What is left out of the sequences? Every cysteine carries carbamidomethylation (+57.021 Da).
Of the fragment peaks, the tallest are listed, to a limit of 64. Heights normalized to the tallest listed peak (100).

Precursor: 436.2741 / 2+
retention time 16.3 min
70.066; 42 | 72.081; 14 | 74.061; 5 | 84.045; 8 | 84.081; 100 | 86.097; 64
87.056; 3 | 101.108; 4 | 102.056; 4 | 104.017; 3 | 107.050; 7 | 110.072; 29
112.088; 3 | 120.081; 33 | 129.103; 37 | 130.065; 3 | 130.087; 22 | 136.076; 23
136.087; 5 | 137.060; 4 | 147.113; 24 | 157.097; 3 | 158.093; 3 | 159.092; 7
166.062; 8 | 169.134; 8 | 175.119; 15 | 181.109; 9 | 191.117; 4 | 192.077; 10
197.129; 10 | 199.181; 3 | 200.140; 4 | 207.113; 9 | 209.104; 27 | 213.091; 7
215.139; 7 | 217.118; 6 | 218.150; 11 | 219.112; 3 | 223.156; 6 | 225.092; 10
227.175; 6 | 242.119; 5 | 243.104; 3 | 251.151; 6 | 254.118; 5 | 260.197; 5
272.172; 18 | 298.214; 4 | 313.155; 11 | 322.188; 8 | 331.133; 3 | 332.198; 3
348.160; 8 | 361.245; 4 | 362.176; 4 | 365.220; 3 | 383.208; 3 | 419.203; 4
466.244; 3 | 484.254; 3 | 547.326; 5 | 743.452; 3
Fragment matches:
- 70.066: imm(P)
- 72.081: imm(V)
- 74.061: imm(T)
- 84.081: imm(K-17)
- 86.097: imm(L/I)
- 101.108: a1
- 129.103: y1-18
- 130.087: y1-17
- 147.113: y1
- 159.092: imm(W)
- 260.197: y2
- 361.245: y3
- 383.208: int. PVW
- 484.254: int. PVWT
- 547.326: y4
- 743.452: y6
Peptide call: KPVWTLK
Conf.: confident
Also possible: n/a
PTMs: none; Elemental formula: C43H70N10O9; Theoretical neutral mass: 870.5327 Da; Cleavages seen: 5 of 6; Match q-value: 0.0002; Protein: Periodic tryptophan protein 1 (PWP1, P21304); Residues: 413-419; Organism: Saccharomyces cerevisiae; Order not shown by the fragments: P2-V3

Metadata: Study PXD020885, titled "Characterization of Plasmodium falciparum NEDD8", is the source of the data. The sample analysed here came from Saccharomyces cerevisiae. Proteins were cut into peptides with trypsin. Fragmentation by HCD; spectra measured on Q Exactive HF.